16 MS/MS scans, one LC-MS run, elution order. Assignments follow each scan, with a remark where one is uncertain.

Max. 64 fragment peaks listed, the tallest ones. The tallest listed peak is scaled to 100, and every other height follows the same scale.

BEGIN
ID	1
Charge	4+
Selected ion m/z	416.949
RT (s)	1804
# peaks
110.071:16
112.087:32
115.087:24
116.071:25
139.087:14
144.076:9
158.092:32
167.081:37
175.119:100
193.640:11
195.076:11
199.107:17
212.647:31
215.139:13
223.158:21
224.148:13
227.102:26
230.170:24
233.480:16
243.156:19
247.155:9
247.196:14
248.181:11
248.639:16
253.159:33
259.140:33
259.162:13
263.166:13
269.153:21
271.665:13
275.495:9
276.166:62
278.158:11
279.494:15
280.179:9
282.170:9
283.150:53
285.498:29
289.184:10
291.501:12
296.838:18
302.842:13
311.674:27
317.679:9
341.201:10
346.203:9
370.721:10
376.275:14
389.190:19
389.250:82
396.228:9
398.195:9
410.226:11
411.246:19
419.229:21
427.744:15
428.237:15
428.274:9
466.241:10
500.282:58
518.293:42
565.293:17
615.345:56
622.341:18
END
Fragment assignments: imm. R-NH3 at 112.087; y1-NH3 at 158.092; y1 at 175.119; b1^2 at 193.640; cleaved tag at 230.170; y2-NH3 at 259.140; b3-H3PO4^2 at 271.665; y2 at 276.166; y3 at 389.250; y4-H2O at 500.282; y4 at 518.293; y5 at 615.345
Hits:
1. [TMT6plex]-RSS[Phospho]RSS[Phospho]PELTR: about even, 40%
2. [TMT6plex]-RS[Phospho]SRSS[Phospho]PELTR: less likely, 25%
3. [TMT6plex]-RSSRS[Phospho]S[Phospho]PELTR: less likely, 15%
4. [TMT6plex]-RSS[Phospho]RS[Phospho]SPELTR: less likely, 5%
Species: Homo sapiens

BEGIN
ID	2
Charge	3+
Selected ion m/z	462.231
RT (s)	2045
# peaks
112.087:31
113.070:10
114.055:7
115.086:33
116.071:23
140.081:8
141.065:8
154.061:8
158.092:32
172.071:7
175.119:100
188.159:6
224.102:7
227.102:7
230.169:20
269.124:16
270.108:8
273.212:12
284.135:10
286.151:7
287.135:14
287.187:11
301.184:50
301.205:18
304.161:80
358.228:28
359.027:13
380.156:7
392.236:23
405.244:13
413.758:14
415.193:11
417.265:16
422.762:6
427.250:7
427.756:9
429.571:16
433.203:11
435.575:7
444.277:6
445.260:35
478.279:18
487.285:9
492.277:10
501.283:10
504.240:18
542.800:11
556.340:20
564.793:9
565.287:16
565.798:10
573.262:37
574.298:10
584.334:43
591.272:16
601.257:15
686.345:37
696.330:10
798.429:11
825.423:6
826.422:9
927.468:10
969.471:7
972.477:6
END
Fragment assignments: imm. R-NH3 at 112.087; y1-NH3 at 158.092; y1 at 175.119; cleaved tag at 230.169; a1 at 273.212; y2-H2O at 286.151; y2-NH3 at 287.135; b4^2 at 301.184; b1 at 301.205; y2 at 304.161; b2 at 358.228; b6-H3PO4^2 at 392.236; y3-H2O at 415.193; a3 at 417.265; b3-H2O at 427.250; b7-H3PO4^2 at 427.756; precursor-H3PO4^3 at 429.571; y3 at 433.203; b3 at 445.260; b8-H3PO4^2 at 492.277; y4 at 504.240; y5-H3PO4 at 573.262; b4-NH3 at 584.334; y6-H3PO4 at 686.345
Hits:
1. [TMT6plex]-AGSRLS[Phospho]AEER: almost certain, 98%
Theoretical neutral mass: 1383.6710 Da
Species: Homo sapiens
Order taken from the database: L5-S6

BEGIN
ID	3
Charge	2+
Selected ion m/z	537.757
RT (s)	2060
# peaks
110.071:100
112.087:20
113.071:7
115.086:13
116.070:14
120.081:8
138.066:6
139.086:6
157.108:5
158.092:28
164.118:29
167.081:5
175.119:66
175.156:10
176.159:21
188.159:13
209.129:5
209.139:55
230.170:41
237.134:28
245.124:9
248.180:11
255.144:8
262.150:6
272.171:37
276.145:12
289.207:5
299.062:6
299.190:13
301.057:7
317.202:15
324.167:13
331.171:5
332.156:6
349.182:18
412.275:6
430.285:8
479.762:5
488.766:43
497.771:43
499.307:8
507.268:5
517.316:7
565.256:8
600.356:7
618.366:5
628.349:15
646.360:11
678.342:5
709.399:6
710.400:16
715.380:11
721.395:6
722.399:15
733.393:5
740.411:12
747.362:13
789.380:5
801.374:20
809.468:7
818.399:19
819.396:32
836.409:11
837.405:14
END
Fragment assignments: imm. R-NH3 at 112.087; y1-H2O at 157.108; y1-NH3 at 158.092; y1 at 175.119; cleaved tag at 230.170; y2-NH3 at 245.124; y2 at 262.150; y3-H2O at 331.171; y3-NH3 at 332.156; y3 at 349.182; b2-H3PO4 at 412.275; precursor-H3PO4^2 at 488.766; b3-H3PO4 at 499.307; y5 at 565.256; b4-H3PO4 at 628.349; y6 at 678.342; b5-H3PO4 at 715.380
Hits:
1. [TMT6plex]-S[Phospho]ISESSR: about even, 55%
2. [TMT6plex]-SIS[Phospho]ESSR: less likely, 25%
3. [TMT6plex]-SISES[Phospho]SR: less likely, 20%

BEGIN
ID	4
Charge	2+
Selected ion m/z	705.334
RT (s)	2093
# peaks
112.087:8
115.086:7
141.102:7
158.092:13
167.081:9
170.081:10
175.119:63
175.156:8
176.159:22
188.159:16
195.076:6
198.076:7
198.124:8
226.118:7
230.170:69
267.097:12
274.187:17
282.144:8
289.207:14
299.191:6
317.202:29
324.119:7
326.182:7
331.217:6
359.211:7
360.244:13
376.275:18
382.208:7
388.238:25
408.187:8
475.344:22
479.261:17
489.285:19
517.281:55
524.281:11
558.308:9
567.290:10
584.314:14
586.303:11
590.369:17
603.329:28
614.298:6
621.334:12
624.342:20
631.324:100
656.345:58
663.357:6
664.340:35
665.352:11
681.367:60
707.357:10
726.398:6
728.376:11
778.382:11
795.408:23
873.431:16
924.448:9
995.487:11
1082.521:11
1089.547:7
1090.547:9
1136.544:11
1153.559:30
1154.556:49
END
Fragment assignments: imm. R-NH3 at 112.087; y1-NH3 at 158.092; y1 at 175.119; cleaved tag at 230.170; y2 at 274.187; int(PPS) at 282.144; a1 at 289.207; b1 at 317.202; a2 at 360.244; b2 at 388.238; a3 at 489.285; b3 at 517.281; y6-H3PO4 at 584.314; a4 at 603.329; b4-NH3 at 614.298; b4 at 631.324; precursor-H3PO4^2 at 656.345; y7-H3PO4 at 681.367; b5 at 728.376; y8-H3PO4 at 795.408; y9-H3PO4 at 924.448; y10-H3PO4 at 995.487
Hits:
1. [TMT6plex]-SAENPPSGS[Phospho]VR: more likely than not, 70%
2. [TMT6plex]-SAENPPS[Phospho]GSVR: less likely, 30%
Species: Homo sapiens

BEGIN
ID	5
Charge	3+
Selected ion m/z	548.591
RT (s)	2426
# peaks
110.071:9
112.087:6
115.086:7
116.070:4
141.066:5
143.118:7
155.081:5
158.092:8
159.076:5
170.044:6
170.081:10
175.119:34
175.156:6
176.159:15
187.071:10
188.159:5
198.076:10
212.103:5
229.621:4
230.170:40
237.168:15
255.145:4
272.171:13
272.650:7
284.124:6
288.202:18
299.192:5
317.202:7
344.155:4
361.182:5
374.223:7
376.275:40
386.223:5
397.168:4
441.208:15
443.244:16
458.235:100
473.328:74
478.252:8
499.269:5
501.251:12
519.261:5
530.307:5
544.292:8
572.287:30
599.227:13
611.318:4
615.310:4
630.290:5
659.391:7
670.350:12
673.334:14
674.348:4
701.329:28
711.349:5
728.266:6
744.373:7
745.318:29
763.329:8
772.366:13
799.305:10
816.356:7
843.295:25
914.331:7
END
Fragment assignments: cleaved tag at 230.170; y2^2 at 237.168; int(GEP) at 284.124; b1 at 317.202; y1 at 376.275; b2-H3PO4 at 386.223; y2 at 473.328; b3-H3PO4 at 501.251; b3 at 599.227; b4-H3PO4 at 630.290; y4 at 659.391; b4 at 728.266; b5-H3PO4 at 745.318; b6-H3PO4 at 816.356; b5 at 843.295; b6 at 914.331
Hits:
1. [TMT6plex]-SS[Phospho]DEDAAGEPK[TMT6plex]: highly likely, 90%
2. [TMT6plex]-S[Phospho]SDEDAAGEPK[TMT6plex]: less likely, 10%
Theoretical neutral mass: 1642.7493 Da
Species: Homo sapiens
Order taken from the database: S2-D3, G8-E9

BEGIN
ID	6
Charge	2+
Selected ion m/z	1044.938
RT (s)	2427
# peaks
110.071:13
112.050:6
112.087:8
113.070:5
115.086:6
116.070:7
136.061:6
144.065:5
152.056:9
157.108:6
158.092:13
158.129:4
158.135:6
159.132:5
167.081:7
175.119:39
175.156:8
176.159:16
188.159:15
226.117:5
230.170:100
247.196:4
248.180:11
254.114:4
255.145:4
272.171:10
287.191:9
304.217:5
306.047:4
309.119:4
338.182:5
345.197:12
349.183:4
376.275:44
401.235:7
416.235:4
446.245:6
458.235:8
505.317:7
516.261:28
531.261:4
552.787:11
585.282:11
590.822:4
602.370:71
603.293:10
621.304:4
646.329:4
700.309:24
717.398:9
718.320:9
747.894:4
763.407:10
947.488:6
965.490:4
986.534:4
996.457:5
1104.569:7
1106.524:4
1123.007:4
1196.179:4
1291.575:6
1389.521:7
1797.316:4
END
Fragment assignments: cleaved tag at 230.170; b1 at 287.191; y1 at 376.275; b2 at 401.235; y2 at 505.317; b3 at 516.261; b4-H2O at 585.282; y3 at 602.370; b4 at 603.293; b5-H2O at 700.309; y4 at 717.398; b5 at 718.320; b12-H3PO4 at 1389.521
Hits:
1. [TMT6plex]-GNDSDGEGES[Phospho]DDPEK[TMT6plex]: highly likely, 95%
Theoretical neutral mass: 2087.8574 Da
Species: Homo sapiens
Order taken from the database: G6-D11

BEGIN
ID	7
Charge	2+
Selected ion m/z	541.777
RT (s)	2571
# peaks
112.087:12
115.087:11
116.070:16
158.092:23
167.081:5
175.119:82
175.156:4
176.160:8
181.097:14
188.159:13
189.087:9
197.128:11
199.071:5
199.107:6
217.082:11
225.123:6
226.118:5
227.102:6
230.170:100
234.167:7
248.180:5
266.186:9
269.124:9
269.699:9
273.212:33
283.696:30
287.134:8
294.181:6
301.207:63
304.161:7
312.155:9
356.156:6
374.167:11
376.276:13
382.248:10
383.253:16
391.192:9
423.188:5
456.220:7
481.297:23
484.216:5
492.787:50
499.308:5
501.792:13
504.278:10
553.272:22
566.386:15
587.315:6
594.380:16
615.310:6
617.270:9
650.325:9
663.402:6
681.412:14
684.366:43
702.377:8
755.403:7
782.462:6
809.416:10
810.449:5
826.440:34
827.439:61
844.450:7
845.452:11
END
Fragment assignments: imm. R-NH3 at 112.087; y1-NH3 at 158.092; y1 at 175.119; cleaved tag at 230.170; a1 at 273.212; y2-NH3 at 287.134; b1 at 301.207; y2 at 304.161; y3-NH3 at 374.167; y3 at 391.192; b3-H3PO4 at 481.297; precursor-H3PO4^2 at 492.787; y4 at 504.278; y5-H3PO4 at 587.315; b4-H3PO4 at 594.380; b5-H3PO4 at 681.412; y6-H3PO4 at 684.366; b6-H3PO4 at 810.449
Hits:
1. [TMT6plex]-APT[Phospho]ISER: almost certain, 99%
Theoretical neutral mass: 1081.5372 Da
Species: Homo sapiens
Order taken from the database: P2-T3

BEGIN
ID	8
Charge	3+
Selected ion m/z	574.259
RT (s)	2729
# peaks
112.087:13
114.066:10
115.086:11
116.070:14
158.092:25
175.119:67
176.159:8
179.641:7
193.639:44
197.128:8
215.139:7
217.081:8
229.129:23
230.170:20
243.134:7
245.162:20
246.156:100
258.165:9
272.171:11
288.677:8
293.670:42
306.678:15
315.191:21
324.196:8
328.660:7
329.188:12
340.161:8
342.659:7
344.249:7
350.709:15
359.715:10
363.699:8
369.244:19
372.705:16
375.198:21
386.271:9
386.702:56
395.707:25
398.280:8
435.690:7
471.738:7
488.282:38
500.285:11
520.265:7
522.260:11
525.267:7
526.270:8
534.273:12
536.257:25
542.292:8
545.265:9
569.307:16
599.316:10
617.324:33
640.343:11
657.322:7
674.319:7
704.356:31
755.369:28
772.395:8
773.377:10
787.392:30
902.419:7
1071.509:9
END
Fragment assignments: imm. R-NH3 at 112.087; y1-NH3 at 158.092; y1 at 175.119; b1^2 at 193.639; int(EI-CO) at 215.139; int(SE) at 217.081; y2-NH3 at 229.129; cleaved tag at 230.170; int(EI) at 243.134; y2 at 246.156; b3-H3PO4^2 at 293.670; b4-H3PO4^2 at 329.188; b3^2 at 342.659; y3 at 375.198; b1 at 386.271; b5-H3PO4^2 at 386.702; b5^2 at 435.690; y4 at 488.282; b2-NH3 at 500.285; y5-H2O at 599.316; y5 at 617.324; y6 at 704.356; b5-H3PO4 at 772.395; y7-CH4SO at 787.392; y8-CH4SO at 902.419
Hits:
1. [TMT6plex]-RMS[Phospho]ADM[Oxidation]SEIEAR: almost certain, 99%
Theoretical neutral mass: 1719.7524 Da
Species: Homo sapiens
Order taken from the database: M2-S3, A4-D5

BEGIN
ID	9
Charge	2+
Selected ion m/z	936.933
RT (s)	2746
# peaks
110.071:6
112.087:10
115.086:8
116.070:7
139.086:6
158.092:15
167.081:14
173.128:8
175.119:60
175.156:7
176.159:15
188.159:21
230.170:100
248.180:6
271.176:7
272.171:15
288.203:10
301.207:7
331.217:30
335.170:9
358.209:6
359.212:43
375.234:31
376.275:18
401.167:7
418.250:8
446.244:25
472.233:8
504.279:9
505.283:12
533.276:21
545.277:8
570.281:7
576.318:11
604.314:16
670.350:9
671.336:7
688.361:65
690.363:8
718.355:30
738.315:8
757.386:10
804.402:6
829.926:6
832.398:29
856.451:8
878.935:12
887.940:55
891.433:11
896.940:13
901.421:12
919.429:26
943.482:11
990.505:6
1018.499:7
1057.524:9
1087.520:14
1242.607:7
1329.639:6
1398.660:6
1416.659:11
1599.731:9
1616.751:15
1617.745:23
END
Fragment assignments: imm. R-NH3 at 112.087; y1-NH3 at 158.092; y1 at 175.119; cleaved tag at 230.170; y2-NH3 at 271.176; y2 at 288.203; a1 at 331.217; y3-NH3 at 358.209; b1 at 359.212; y3 at 375.234; int(PSES) at 401.167; a2 at 418.250; b2 at 446.244; y4 at 504.279; a3 at 505.283; b3 at 533.276; a4 at 576.318; b4 at 604.314; y6-H2O at 670.350; y6-NH3 at 671.336; y6 at 688.361; a5 at 690.363; b5 at 718.355; y7-H3PO4 at 757.386; a6 at 804.402; b6 at 832.398; y8-H3PO4 at 856.451; precursor-H3PO4^2 at 887.940; a7 at 891.433; b7-H2O at 901.421; b7 at 919.429; y9-H3PO4 at 943.482; a8 at 990.505; b8 at 1018.499; y10-H3PO4 at 1057.524; b9-H3PO4 at 1087.520; y12-H3PO4 at 1242.607; y13-H3PO4 at 1329.639; y14-H3PO4 at 1416.659
Hits:
1. [TMT6plex]-ESSANNSVS[Phospho]PSESLR: almost certain, 99%
Theoretical neutral mass: 1871.8465 Da
Species: Homo sapiens
Order taken from the database: P10-S11

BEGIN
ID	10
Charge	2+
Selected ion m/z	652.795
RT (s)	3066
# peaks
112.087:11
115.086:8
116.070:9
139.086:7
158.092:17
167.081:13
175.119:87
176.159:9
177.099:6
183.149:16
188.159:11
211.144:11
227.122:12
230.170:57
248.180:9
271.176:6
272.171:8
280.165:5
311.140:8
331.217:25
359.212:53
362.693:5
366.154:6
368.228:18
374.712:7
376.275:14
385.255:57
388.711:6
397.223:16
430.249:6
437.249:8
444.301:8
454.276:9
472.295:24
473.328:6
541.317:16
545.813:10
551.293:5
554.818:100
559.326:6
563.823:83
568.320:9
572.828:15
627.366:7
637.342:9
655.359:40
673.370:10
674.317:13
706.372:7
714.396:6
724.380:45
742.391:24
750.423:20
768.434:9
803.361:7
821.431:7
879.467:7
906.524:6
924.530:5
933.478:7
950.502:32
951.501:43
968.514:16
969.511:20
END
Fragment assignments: imm. R-NH3 at 112.087; y1-NH3 at 158.092; y1 at 175.119; cleaved tag at 230.170; y2-NH3 at 271.176; a1 at 331.217; b1 at 359.212; y3-NH3 at 368.228; y3 at 385.255; a2 at 444.301; y4-H3PO4 at 454.276; b2 at 472.295; b3-H3PO4 at 541.317; y5-H3PO4 at 568.320; b4-H3PO4 at 655.359
Hits:
1. [TMT6plex]-ELS[Phospho]NS[Phospho]PLR: almost certain, 99%
Theoretical neutral mass: 1303.5777 Da
Species: Homo sapiens
Order taken from the database: S3-S5, P6-L7

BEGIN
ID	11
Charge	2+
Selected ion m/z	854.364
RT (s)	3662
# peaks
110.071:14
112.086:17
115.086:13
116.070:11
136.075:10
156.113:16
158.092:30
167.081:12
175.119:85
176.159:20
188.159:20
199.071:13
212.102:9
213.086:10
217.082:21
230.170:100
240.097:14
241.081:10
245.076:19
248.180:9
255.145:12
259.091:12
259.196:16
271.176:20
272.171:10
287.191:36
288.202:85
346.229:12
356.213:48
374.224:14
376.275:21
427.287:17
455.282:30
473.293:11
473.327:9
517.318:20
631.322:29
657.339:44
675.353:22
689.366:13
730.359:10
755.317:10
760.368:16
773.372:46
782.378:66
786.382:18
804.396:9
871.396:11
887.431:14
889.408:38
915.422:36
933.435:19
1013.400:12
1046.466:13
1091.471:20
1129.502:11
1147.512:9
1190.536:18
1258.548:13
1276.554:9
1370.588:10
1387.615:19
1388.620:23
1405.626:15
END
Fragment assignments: imm. R-NH3 at 112.086; y1-NH3 at 158.092; y1 at 175.119; cleaved tag at 230.170; a1 at 259.196; y2-NH3 at 271.176; b1 at 287.191; y2 at 288.202; a2 at 346.229; b2-H2O at 356.213; b2 at 374.224; b3-H2O at 455.282; b3 at 473.293; y5-CH4SO at 631.322; b5-H3PO4 at 657.339; b5 at 755.317; y6-CH4SO at 760.368; b6-H3PO4 at 786.382; y7-CH4SO at 889.408; b7-H3PO4 at 915.422; b7 at 1013.400; b8-H3PO4 at 1046.466
Hits:
1. [TMT6plex]-GSVS[Phospho]DEEMM[Oxidation]ELR: highly likely, 85%
2. [TMT6plex]-GSVS[Phospho]DEEM[Oxidation]MELR: less likely, 10%
Theoretical neutral mass: 1706.7095 Da
Species: Homo sapiens
Order taken from the database: S4-D5, M8-E10

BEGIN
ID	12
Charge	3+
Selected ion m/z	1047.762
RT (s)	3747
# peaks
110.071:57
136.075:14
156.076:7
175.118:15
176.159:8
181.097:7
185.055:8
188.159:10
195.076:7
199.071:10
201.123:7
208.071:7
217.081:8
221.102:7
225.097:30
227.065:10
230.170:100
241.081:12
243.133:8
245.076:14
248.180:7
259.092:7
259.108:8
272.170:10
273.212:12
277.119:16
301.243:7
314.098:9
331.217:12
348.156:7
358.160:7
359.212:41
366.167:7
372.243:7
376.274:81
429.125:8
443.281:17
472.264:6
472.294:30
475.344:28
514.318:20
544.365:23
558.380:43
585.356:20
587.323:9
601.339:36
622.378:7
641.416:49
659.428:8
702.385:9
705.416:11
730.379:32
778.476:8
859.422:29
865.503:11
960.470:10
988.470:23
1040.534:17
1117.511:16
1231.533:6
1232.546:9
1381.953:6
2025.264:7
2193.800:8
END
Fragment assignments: imm. H at 110.071; cleaved tag at 230.170; a1 at 331.217; int(DEL) at 358.160; b1 at 359.212; y1 at 376.274; b2 at 472.294; y2 at 475.344; y3-CH4SO at 558.380; b3 at 601.339; y3 at 622.378; a4 at 702.385; y4-H3PO4 at 705.416; b4 at 730.379; b5 at 859.422; a6 at 960.470; b6 at 988.470; b7 at 1117.511
Hits:
1. [TMT6plex]-ELEEEEENSDEDELDS[Phospho]HT[Phospho]M[Oxidation]VK[TMT6plex]: highly likely, 90%
2. [TMT6plex]-ELEEEEENS[Phospho]DEDELDSHT[Phospho]M[Oxidation]VK[TMT6plex]: less likely, 5%
Theoretical neutral mass: 3140.2711 Da
Species: Homo sapiens
Order taken from the database: N8-T18

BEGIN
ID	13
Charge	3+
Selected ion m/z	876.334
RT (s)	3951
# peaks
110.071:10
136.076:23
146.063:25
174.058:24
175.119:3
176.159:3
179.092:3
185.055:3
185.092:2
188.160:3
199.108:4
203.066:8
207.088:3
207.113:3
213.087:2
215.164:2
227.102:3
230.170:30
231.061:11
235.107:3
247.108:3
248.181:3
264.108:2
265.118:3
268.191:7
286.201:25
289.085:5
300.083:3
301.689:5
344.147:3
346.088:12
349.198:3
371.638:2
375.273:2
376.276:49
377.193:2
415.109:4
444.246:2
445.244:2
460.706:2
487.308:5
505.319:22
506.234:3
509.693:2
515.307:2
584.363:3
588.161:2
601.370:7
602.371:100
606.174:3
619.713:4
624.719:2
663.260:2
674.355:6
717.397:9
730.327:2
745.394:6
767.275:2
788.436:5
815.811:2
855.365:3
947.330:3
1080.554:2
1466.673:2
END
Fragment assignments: imm. H at 110.071; imm. Y at 136.076; a1 at 146.063; b1 at 174.058; int(DS-H2O) at 185.055; int(DP-CO) at 185.092; int(PE-CO) at 199.108; int(DS) at 203.066; int(YA-CO) at 207.113; int(DP) at 213.087; int(PE) at 227.102; cleaved tag at 230.170; int(DD) at 231.061; int(YA) at 235.107; b2 at 289.085; y3^2 at 301.689; int(DDD) at 346.088; y1 at 376.276; y2-H2O at 487.308; y2 at 505.319; y3-H2O at 584.363; b5-H2O at 588.161; y3 at 602.371; b5 at 606.174; y4 at 717.397; y5 at 788.436
Hits:
1. [Acetyl]-MDDDSYS[Phospho]HHS[Phospho]GLEYADPEK[TMT6plex]: about even, 40%
2. [Acetyl]-MDDDSY[Phospho]SHHS[Phospho]GLEYADPEK[TMT6plex]: less likely, 15%
3. [Acetyl]-MDDDSY[Phospho]S[Phospho]HHSGLEYADPEK[TMT6plex]: less likely, 10%
4. [Acetyl]-MDDDSYSHHS[Phospho]GLEY[Phospho]ADPEK[TMT6plex]: less likely, 10%
5. anything else: less likely, 25%

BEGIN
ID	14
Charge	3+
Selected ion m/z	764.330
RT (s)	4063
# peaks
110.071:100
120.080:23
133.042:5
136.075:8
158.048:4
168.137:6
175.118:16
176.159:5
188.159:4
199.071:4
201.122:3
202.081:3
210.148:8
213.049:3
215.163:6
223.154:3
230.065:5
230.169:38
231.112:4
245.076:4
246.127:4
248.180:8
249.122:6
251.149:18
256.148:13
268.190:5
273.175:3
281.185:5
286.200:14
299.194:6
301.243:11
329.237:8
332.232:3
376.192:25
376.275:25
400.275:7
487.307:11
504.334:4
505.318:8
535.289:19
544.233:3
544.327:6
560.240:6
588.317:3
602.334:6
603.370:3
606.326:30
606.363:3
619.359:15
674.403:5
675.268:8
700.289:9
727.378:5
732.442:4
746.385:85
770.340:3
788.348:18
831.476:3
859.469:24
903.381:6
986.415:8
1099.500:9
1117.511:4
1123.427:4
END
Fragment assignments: imm. H at 110.071; y1 at 175.118; int(SN) at 202.081; int(LH-CO) at 223.154; cleaved tag at 230.169; int(LH) at 251.149; a1 at 301.243; b1 at 329.237; y3 at 376.192; b2 at 400.275; b3 at 487.307; b4 at 544.327; y5-H3PO4 at 560.240; y6-H3PO4 at 675.268; b6 at 746.385; y7-H3PO4 at 788.348; a7 at 831.476; b7 at 859.469; y8-H3PO4 at 903.381
Hits:
1. [TMT6plex]-VASGSDLHLT[Phospho]DIDS[Phospho]DSNR: almost certain, 98%
Theoretical neutral mass: 2289.9719 Da
Species: Homo sapiens
Order taken from the database: S5-D6, H8-D15, S16-N17

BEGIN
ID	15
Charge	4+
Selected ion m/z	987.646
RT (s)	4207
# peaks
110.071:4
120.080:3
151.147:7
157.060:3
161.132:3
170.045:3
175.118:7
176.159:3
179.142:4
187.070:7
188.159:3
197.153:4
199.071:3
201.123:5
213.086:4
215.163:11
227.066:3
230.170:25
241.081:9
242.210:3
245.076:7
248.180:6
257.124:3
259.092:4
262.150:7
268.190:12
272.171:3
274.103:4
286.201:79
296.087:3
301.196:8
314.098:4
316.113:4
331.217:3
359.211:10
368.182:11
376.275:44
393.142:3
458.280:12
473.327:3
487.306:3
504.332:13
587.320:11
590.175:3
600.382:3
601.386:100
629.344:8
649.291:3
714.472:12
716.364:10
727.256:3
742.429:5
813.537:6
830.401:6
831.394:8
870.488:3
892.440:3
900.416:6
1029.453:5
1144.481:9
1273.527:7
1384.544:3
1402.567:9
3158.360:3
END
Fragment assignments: int(GE) at 187.070; int(ED-H2O) at 227.066; cleaved tag at 230.170; int(EE-H2O) at 241.081; int(ED) at 245.076; int(EE) at 259.092; int(SGE) at 274.103; y3^2 at 301.196; int(GEE) at 316.113; a1 at 331.217; b1 at 359.211; y1 at 376.275; b2 at 458.280; y2-NH3 at 487.306; y2 at 504.332; b3 at 587.320; y3 at 601.386; y4 at 714.472; b4 at 716.364; y5 at 813.537; b5 at 831.394; b6-H3PO4 at 900.416; b7-H3PO4 at 1029.453; b8-H3PO4 at 1144.481; b9-H3PO4 at 1273.527; b10-H3PO4 at 1402.567
Hits:
1. [TMT6plex]-EVEEDS[Phospho]EDEEM[Oxidation]S[Phospho]EDEEDDSSGEEVVIPQK[TMT6plex]: about even, 40%
2. [TMT6plex]-EVEEDS[Phospho]EDEEM[Oxidation]SEDEEDDS[Phospho]SGEEVVIPQK[TMT6plex]: less likely, 30%
3. [TMT6plex]-EVEEDS[Phospho]EDEEM[Oxidation]SEDEEDDSS[Phospho]GEEVVIPQK[TMT6plex]: less likely, 30%
Species: Homo sapiens

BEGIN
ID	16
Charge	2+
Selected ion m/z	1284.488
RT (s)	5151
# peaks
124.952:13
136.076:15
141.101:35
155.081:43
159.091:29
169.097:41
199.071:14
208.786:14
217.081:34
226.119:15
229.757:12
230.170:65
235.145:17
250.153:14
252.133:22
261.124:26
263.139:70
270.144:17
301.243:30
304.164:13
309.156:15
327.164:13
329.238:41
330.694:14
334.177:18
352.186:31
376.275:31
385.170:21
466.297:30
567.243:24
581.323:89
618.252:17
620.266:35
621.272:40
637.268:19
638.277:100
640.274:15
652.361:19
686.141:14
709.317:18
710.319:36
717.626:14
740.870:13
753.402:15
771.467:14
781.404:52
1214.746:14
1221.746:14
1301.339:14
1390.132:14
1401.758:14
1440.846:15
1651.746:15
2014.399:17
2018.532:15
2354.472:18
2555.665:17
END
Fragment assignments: imm. Y at 136.076; imm. W at 159.091; int(GPA) at 226.119; cleaved tag at 230.170; a1 at 301.243; b1 at 329.238; b2 at 466.297; b3 at 581.323; b4 at 652.361; b5 at 781.404
Hits:
1. [TMT6plex]-VHDAESS[Phospho]DEDGYDWGPAT[Phospho]DL: less likely, 30%
2. [TMT6plex]-VHDAES[Phospho]SDEDGYDWGPAT[Phospho]DL: less likely, 30%
3. [TMT6plex]-VHDAES[Phospho]S[Phospho]DEDGYDWGPATDL: less likely, 15%
4. [TMT6plex]-VHDAESS[Phospho]DEDGY[Phospho]DWGPATDL: less likely, 10%
5. anything else: less likely, 15%

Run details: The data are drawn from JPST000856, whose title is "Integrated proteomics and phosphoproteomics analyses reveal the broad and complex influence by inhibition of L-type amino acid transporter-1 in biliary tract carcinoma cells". The sample is from Homo sapiens. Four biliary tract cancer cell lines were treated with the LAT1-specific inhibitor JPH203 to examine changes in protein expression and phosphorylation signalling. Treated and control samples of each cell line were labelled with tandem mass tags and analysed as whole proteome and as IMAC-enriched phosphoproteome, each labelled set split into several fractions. Conditions of this sample: strain: KKU-100; material: biliary tract cancer cells; extract: IMAC phosphopeptide enrichment. Protein cleavage by trypsin. Mass spectrometer used: Q Exactive.